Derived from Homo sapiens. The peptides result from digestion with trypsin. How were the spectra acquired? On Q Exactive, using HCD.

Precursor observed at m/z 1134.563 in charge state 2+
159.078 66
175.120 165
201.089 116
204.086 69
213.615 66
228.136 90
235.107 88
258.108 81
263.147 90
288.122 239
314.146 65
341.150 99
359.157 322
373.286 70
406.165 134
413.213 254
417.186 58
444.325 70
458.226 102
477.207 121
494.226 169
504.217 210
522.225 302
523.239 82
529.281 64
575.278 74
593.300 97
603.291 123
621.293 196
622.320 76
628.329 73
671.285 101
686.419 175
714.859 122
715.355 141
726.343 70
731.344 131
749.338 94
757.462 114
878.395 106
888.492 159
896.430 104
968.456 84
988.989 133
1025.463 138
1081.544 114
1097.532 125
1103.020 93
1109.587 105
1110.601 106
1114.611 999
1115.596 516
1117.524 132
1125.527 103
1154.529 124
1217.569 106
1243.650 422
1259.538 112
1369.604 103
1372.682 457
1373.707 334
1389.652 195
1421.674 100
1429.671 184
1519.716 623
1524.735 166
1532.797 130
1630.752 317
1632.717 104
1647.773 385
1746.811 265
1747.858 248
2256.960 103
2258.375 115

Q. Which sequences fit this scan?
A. TGEAYVQFEEPEMANQALLK 0.99

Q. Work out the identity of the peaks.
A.
| m/z | ion |
|---|---|
| 1114.611 | y10 |
| 1519.716 | y13 |
| 1372.682 | y12 |
| 1243.650 | y11 |
| 1647.773 | y14 |
| 359.157 | b4 |
| 1630.752 | y14-NH3 |
| 522.225 | b5 |
| 288.122 | b3 |
| 504.217 | b5-H2O |
| 621.293 | b6 |
| 686.419 | y6 |
| 494.226 | a5 |
| 888.492 | y8 |
| 1025.463 | b9 |
| 406.165 | internal FEE |
| 731.344 | b7-H2O |
| 1154.529 | b10 |
| 603.291 | b6-H2O |
| 201.089 | internal EA |
| 757.462 | y7 |
| 878.395 | b8-H2O |
| 896.430 | b8 |
| 1125.527 | parent-H2O^2 |
| 671.285 | internal PEMANQ |
| 341.150 | b4-H2O |
| 593.300 | a6 |
| 749.338 | b7 |
| 228.136 | internal VQ |
| 235.107 | internal AY |
| 258.108 | internal GEA |
| 622.320 | y11^2 |
| 444.325 | y4 |
| 373.286 | y3 |
| 159.078 | b2 |
| 314.146 | internal ANQ |